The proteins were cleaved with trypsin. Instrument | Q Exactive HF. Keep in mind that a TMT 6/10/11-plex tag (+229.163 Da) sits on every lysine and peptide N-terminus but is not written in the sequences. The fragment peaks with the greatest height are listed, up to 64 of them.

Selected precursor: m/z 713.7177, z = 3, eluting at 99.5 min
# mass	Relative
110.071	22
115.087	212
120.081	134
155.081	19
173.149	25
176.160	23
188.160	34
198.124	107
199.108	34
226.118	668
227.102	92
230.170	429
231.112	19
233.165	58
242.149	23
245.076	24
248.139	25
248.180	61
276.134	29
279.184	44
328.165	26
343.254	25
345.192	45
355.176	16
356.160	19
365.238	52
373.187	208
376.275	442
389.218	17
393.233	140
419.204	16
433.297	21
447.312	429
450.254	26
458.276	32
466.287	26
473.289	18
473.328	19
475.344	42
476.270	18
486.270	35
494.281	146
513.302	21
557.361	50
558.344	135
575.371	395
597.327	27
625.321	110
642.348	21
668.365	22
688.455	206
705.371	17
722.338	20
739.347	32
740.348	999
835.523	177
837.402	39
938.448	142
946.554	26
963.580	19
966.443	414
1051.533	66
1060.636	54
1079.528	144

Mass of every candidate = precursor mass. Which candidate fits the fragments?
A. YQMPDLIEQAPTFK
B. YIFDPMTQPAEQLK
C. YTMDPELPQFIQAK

YTMDPELPQFIQAK (C).

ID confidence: 99%
What each peak is: 376.275 = y1, 447.312 = y2, 575.371 = y3, 688.455 = y4, 835.523 = y5, 963.580 = y6, 1060.636 = y7, 393.233 = b1, 494.281 = b2, 625.321 = b3, 740.348 = b4, 837.402 = b5, 966.443 = b6, 1079.528 = b7, 557.361 = y3-H2O, 558.344 = y3-NH3, 946.554 = y6-NH3, 476.270 = b2-H2O, 722.338 = b4-H2O, 365.238 = a1, 466.287 = a2, 597.327 = a3, 938.448 = a6, 1051.533 = a7, 198.124 = internal-PQ-CO, 199.108 = internal-PE-CO, 226.118 = internal-PQ, 227.102 = internal-PE, 242.149 = internal-IQ, 248.139 = internal-QF-CO, 276.134 = internal-QF, 373.187 = internal-PQF, 389.218 = internal-QFI, 486.270 = internal-LPQF, 120.081 = imm. F, 230.170 = cleaved tag